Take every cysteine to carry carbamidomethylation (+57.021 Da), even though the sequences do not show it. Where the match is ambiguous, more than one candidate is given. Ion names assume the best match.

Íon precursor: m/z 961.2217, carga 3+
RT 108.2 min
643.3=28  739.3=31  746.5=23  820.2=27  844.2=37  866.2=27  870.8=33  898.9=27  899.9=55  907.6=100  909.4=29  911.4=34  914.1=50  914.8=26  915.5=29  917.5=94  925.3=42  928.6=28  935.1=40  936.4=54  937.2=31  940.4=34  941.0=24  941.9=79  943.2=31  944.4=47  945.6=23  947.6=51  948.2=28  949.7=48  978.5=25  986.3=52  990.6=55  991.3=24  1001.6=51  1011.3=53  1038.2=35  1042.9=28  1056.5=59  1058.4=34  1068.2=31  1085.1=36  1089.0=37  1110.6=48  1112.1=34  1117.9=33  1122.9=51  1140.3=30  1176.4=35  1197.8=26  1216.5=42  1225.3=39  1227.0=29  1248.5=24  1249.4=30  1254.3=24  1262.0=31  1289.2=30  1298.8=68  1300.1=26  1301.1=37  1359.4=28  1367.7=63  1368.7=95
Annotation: nothing assigned
Top candidate: none found

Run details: The peptides come from proteins digested with trypsin. MS/MS fragmentation: CID. The fragment scans are low resolution (about ±0.5 m/z).